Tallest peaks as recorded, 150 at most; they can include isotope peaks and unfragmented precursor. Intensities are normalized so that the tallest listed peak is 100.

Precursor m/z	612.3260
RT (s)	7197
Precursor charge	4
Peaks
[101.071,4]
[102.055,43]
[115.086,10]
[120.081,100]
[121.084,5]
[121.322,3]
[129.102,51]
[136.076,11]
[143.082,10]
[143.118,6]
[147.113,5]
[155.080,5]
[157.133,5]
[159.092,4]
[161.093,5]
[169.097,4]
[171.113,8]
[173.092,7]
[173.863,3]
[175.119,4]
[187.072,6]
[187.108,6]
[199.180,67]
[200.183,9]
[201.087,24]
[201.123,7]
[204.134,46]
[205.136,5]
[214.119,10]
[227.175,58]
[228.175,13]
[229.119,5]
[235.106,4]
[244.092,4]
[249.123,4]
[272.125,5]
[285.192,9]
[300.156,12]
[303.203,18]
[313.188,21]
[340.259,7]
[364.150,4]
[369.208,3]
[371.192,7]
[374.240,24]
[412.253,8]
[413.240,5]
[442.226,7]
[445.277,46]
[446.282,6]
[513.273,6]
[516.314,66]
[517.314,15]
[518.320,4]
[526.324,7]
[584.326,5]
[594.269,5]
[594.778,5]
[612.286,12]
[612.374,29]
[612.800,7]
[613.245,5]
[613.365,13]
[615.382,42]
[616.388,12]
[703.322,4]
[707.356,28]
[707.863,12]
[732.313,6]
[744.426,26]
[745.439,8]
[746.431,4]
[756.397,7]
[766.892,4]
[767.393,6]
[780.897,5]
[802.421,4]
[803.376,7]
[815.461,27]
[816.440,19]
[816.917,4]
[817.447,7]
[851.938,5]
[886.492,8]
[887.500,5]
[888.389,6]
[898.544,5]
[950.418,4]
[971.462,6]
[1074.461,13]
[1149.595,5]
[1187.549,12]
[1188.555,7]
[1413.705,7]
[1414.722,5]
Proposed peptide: LLLGEGVEKEETDFAAEVAAAVKG (confidence 99%)
PTMs: none
Monoisotopic mass: 2445.2639 Da
Precursor mass error: +4.5 ppm
Intensity explained: 70%
Bonds covered: 13 of 23
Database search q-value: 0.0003
Neutral mass: 2445.275 Da
Residues the ladder does not order: G4-E5, G6-D13, K23-G24
Peak assignments:
204.134	y2
303.203	y3
374.240	y4
445.277	y5
516.314	y6
615.382	y7
744.426	y8
815.461	y9
886.492	y10
227.175	b2
340.259	b3
526.324	b5
1413.705	b13
707.356	b13++
780.897	b14++
187.108	y2-NH3
285.192	y3-H2O
199.180	a2
115.086	AA-CO internal
143.082	AA internal
143.118	LG-CO internal
171.113	LG internal
173.092	AE-CO internal
187.072	GE internal
201.087	AE internal
201.123	VE-CO internal
214.119	AAA internal
229.119	VE internal
244.092	GEG internal
272.125	AAE internal
300.156	LGE internal
313.188	VAAA internal
364.150	TDF internal
371.192	AAEV internal
413.240	LLGE internal
102.055	E immonium
120.081	F immonium
121.084	F immonium iso1
200.183	a2 iso1
205.136	y2 iso1
446.282	y5 iso1
517.314	y6 iso1
518.320	y6 iso2
616.388	y7 iso1
707.863	b13++ iso1
887.500	y10 iso1

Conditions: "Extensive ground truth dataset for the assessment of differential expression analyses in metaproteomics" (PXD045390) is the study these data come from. The protein sample was treated with trypsin for digestion. Peptides were fragmented with HCD and the spectra were recorded on Orbitrap Exploris 480.